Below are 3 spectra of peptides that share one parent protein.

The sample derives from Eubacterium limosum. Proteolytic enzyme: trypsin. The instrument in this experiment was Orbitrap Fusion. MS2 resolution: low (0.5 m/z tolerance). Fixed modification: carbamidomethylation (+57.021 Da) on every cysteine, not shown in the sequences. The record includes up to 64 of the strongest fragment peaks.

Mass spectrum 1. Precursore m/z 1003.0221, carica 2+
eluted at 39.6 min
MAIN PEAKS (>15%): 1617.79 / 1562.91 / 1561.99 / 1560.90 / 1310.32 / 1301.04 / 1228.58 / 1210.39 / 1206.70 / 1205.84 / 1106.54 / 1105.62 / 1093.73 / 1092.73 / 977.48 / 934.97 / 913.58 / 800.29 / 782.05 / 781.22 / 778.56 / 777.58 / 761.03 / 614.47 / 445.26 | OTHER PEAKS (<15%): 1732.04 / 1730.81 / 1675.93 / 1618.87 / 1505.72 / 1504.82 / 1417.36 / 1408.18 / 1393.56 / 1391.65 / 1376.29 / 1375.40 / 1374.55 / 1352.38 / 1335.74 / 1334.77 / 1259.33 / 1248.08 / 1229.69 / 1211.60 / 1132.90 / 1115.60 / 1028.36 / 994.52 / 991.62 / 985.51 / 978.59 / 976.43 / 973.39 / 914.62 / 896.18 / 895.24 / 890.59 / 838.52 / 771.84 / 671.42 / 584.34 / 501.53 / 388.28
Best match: TDLDPEEIDSIYLLLQK
Match confidence: secure, 99%
Not ruled out: none found
Interpreted peaks: 388.28 (y3), 501.53 (y4), 614.47 (y5), 777.58 (y6), 890.59 (y7), 1092.73 (y9), 1205.84 (y10), 1334.77 (y11), 1560.90 (y13), 781.22 (y13++), 1675.93 (y14), 838.52 (y14++), 895.24 (y15++), 445.26 (b4), 671.42 (b6), 800.29 (b7), 913.58 (b8), 1028.36 (b9), 1115.60 (b10), 1228.58 (b11), 1391.65 (b12), 1504.82 (b13), 1617.79 (b14), 1730.81 (b15), 771.84 (y13-H2O++), 778.56 (y6 M+1), 914.62 (b8 M+1), 1093.73 (y9 M+1), 1206.70 (y10 M+1), 1229.69 (b11 M+1), 1335.74 (y11 M+1), 1505.72 (b13 M+1), 1561.99 (y13 M+1), 1618.87 (b14 M+1)

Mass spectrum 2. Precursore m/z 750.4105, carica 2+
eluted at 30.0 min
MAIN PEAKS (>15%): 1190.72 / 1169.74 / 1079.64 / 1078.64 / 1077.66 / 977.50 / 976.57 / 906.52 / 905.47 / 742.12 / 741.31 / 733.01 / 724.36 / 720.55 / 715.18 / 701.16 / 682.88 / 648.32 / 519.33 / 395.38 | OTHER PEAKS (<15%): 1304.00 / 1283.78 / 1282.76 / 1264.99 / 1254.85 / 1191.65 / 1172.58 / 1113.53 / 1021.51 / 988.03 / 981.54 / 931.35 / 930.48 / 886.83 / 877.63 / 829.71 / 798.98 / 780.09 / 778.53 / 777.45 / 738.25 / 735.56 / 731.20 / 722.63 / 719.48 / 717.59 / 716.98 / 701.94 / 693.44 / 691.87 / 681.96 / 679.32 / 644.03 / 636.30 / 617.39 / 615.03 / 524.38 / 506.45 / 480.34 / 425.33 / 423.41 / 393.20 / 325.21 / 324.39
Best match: VPLLTAEQEMGIAK
Match confidence: secure, 99%
Not ruled out: none found
Interpreted peaks: 519.33 (y5), 648.32 (y6), 905.47 (y8), 976.57 (y9), 1077.66 (y10), 1190.72 (y11), 1304.00 (y12), 701.16 (y13++), 423.41 (b4), 524.38 (b5), 724.36 (b7), 981.54 (b9), 1169.74 (b11), 1282.76 (b12), 1172.58 (y11-H2O), 506.45 (b5-H2O), 395.38 (a4), 741.31 (precursor-H2O++), 906.52 (y8 M+1), 1078.64 (y10 M+1), 1191.65 (y11 M+1), 1283.78 (b12 M+1)

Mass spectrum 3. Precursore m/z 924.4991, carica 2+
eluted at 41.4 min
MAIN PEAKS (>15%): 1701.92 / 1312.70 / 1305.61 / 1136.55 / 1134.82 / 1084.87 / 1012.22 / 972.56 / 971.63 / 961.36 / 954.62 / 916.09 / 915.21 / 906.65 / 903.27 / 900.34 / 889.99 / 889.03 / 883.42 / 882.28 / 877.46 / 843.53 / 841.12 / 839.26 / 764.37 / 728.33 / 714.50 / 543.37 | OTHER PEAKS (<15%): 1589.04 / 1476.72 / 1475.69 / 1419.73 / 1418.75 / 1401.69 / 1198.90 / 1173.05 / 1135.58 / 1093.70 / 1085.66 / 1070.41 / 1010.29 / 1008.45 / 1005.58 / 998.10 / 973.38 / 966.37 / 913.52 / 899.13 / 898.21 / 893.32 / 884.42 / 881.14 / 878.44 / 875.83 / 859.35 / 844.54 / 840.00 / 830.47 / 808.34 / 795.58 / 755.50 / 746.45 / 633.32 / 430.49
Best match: GMSFLDLIQEGNLGLIK
Match confidence: secure, 99%
Not ruled out: none found
Interpreted peaks: 543.37 (y5), 714.50 (y7), 843.53 (y8), 971.63 (y9), 1084.87 (y10), 1312.70 (y12), 830.47 (y15++), 764.37 (b7), 877.46 (b8), 1005.58 (b9), 1305.61 (b12), 1418.75 (b13), 1475.69 (b14), 1701.92 (b16), 633.32 (b6-H2O), 746.45 (b7-H2O), 1401.69 (b13-NH3), 844.54 (y8 M+1), 878.44 (b8 M+1), 972.56 (y9 M+1), 1476.72 (b14 M+1)

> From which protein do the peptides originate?
RNA polymerase sigma factor SigA (sigA, A0A6N3GWE8).

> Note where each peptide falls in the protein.
TDLDPEEIDSIYLLLQK (57-73), VPLLTAEQEMGIAK (136-149), GMSFLDLIQEGNLGLIK (181-197).

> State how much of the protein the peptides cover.
Together they cover 48 out of 395 residues (12%).